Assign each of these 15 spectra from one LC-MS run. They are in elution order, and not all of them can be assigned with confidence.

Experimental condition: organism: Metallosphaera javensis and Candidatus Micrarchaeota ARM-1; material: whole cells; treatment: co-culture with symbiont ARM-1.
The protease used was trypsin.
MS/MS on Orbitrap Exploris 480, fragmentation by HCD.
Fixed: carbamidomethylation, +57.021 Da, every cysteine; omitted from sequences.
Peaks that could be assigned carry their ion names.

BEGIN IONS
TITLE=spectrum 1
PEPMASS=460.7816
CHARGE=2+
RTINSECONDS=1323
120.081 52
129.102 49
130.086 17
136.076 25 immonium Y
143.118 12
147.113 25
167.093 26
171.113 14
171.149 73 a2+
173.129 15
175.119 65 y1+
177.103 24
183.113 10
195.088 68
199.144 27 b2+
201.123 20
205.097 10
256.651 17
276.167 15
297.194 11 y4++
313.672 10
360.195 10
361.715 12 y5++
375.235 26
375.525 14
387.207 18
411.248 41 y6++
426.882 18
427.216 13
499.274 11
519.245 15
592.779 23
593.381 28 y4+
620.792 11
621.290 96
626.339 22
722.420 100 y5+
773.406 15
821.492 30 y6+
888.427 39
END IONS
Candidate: VVEYLK[Methyl]R
ID confidence: fairly high
Other possibilities: n/a

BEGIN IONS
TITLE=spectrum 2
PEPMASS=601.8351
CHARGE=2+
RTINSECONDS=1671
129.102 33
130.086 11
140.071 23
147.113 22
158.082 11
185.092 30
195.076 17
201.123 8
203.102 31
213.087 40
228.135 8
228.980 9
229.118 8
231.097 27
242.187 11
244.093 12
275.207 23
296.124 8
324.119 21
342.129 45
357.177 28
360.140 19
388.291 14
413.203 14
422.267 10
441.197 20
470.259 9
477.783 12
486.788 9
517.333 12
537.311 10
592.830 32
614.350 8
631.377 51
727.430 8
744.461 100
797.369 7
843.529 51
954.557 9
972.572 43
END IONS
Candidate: none found

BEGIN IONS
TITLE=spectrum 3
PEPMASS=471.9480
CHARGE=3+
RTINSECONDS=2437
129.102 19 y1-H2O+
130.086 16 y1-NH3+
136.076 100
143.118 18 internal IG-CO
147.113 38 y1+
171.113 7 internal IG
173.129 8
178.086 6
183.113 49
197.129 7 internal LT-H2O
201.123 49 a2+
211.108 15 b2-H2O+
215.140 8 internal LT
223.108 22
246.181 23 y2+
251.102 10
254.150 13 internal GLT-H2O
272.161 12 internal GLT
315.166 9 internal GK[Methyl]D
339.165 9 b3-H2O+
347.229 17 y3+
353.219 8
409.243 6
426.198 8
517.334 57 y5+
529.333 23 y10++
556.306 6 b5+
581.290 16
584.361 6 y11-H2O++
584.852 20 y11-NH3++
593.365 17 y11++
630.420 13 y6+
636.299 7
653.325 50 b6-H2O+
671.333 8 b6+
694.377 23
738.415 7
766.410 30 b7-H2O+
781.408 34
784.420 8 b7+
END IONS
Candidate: EVQGK[Methyl]DLIGLTVK
ID confidence: medium
Other possibilities: EVQGKD[Methyl]LIGLTVK - very low

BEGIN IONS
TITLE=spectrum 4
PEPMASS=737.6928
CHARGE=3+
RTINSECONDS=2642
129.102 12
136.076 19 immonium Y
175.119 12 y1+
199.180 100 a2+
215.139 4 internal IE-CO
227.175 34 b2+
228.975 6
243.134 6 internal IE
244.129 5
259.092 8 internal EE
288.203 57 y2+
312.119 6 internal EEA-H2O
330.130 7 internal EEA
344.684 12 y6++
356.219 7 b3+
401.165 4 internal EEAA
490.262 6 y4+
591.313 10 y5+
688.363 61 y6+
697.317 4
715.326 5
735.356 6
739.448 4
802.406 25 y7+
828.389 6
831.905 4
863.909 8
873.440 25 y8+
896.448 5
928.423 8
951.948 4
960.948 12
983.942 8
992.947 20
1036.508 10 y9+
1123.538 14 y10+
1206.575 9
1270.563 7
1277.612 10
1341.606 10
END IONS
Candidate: LIEEAAEKAMSYANPTSDIR via the M+2 peak
ID confidence: fairly high
Other possibilities: n/a

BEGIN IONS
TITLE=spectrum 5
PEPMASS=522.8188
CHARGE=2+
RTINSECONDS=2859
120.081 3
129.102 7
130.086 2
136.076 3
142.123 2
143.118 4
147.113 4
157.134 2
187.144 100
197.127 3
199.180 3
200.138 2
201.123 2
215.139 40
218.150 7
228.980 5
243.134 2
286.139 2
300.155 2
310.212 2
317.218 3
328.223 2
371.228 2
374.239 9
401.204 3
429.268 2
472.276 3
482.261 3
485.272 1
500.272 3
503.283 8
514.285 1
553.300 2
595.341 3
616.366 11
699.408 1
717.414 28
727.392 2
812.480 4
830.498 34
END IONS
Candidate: none found

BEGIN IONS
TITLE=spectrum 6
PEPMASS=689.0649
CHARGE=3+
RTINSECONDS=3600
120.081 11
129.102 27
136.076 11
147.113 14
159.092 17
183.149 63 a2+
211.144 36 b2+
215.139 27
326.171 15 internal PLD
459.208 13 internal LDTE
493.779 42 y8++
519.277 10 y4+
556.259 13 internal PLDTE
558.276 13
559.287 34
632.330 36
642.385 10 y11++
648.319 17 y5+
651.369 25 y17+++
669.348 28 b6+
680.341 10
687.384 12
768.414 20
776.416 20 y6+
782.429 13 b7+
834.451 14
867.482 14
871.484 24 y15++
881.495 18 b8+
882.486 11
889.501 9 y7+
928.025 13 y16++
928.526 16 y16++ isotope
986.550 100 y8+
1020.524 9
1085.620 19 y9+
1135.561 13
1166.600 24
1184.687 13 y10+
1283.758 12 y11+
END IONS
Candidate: LPLDTEIVVVPLKEEK[Methyl]TQ
ID confidence: medium
Other possibilities: LPLDTEIVVVPLKEE[Methyl]KTQ - very low

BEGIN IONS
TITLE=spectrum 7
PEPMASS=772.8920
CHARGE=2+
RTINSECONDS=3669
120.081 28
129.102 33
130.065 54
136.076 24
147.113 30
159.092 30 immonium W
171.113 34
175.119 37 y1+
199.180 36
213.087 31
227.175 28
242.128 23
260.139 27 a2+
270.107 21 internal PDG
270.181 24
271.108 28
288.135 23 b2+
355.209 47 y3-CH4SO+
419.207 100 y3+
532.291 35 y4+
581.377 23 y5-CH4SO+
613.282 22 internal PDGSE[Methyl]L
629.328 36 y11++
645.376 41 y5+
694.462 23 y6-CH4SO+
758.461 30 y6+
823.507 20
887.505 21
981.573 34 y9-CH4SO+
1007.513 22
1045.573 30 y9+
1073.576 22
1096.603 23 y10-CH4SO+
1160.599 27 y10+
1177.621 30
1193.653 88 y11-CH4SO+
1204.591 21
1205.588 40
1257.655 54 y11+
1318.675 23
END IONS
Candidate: WTPDGSE[Methyl]LLIPM[Oxidation]R
ID confidence: very low
Other possibilities: WTPD[Methyl]GSELLIPM[Oxidation]R - very low

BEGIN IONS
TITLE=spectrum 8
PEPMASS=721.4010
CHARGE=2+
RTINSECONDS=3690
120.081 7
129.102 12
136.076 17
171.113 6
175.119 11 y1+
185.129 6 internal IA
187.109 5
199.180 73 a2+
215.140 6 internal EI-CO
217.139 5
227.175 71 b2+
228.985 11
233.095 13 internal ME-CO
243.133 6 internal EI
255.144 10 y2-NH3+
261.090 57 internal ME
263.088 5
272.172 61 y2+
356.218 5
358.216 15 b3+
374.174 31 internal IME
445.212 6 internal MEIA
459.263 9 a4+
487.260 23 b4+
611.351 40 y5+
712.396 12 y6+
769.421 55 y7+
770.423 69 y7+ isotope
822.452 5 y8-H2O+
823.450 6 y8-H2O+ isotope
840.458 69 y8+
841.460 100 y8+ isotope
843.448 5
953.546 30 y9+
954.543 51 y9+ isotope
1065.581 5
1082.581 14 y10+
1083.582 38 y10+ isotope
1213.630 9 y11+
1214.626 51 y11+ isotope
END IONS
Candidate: LIMEIAGTPLEPR via the M+2 peak
ID confidence: high
Other possibilities: n/a

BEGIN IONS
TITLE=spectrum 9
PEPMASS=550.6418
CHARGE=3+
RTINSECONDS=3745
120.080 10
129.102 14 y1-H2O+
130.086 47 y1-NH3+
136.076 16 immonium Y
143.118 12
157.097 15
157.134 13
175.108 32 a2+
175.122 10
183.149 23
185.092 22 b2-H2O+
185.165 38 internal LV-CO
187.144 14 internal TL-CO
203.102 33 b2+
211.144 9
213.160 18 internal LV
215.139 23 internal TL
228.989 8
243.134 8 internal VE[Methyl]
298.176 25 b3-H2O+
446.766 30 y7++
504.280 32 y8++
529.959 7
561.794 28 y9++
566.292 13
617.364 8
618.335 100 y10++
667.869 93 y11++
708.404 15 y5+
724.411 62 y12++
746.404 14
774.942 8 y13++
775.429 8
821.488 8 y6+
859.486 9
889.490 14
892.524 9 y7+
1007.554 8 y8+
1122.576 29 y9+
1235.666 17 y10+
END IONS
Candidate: TTLVIDDALRYVE[Methyl]K
ID confidence: low
Other possibilities: TTLVIDDALR[Methyl]YVEK - very low

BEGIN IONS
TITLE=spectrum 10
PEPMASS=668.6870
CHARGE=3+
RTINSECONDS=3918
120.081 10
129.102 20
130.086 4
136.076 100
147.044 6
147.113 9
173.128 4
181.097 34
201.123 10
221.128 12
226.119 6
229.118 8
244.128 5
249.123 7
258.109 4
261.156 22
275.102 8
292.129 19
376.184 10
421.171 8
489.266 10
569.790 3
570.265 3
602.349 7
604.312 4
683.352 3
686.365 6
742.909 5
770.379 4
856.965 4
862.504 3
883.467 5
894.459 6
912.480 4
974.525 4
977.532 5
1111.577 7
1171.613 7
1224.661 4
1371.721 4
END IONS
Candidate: no peptide assigned

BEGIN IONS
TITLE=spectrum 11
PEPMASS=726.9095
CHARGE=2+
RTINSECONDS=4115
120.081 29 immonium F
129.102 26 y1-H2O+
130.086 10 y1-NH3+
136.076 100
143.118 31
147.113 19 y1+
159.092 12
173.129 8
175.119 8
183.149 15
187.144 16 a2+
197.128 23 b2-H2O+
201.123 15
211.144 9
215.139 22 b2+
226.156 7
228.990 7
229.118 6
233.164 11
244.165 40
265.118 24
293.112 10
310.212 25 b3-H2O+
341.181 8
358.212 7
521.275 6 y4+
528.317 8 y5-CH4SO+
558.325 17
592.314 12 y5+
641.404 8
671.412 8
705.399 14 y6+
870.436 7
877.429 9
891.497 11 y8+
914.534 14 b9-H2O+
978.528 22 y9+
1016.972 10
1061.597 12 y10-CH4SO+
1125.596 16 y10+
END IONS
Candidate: LTLFSSVLAM[Oxidation]NLK
ID confidence: high
Other possibilities: n/a

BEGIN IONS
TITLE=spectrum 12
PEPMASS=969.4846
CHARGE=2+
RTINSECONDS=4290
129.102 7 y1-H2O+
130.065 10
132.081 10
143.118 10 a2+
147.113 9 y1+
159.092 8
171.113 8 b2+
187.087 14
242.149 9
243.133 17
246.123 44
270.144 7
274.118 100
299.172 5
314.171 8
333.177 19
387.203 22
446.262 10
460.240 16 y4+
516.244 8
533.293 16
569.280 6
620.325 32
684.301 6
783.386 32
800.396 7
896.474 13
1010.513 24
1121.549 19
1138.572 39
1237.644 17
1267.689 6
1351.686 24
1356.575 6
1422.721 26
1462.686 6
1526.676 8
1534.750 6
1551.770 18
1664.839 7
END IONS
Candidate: GILQGLNLDEFM[Oxidation]EPESK via the M+2 peak
ID confidence: very low
Other possibilities: n/a

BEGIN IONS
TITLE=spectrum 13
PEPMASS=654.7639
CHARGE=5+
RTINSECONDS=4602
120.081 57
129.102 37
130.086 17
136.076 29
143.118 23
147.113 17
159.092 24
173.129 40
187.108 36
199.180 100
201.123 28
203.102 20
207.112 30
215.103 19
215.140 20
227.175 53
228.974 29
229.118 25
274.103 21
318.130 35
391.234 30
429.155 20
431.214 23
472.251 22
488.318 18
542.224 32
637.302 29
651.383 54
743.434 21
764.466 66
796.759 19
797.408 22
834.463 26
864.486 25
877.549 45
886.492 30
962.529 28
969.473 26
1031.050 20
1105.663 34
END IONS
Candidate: unassigned

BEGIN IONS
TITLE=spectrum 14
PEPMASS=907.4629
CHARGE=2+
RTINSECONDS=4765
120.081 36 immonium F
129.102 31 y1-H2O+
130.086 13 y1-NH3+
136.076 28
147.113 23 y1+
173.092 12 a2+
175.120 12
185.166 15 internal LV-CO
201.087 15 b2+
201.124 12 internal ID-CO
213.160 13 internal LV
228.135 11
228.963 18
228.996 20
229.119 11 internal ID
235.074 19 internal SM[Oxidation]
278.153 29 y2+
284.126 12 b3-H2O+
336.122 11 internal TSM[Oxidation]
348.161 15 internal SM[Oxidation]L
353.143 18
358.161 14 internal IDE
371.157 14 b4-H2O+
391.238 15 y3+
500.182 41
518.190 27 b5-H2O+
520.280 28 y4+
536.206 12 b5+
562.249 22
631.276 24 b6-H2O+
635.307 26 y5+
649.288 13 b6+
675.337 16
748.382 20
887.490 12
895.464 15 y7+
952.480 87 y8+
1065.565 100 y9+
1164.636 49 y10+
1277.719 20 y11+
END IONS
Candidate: EATSM[Oxidation]LVLGFIDEIMK via the M+1 peak
ID confidence: high
Other possibilities: n/a

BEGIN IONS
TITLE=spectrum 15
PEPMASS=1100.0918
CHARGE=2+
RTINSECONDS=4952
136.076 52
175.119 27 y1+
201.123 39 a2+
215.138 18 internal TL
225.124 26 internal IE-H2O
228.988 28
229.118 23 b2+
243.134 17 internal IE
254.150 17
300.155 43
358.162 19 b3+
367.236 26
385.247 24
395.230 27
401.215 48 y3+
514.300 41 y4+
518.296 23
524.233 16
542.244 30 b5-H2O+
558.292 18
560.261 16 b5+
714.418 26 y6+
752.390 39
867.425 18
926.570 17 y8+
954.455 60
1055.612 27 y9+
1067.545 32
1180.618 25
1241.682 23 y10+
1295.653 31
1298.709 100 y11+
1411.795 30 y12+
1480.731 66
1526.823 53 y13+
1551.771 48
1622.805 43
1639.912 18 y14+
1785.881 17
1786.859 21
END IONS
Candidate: DIETTLDIGWEVLSILPER
ID confidence: fairly high
Other possibilities: n/a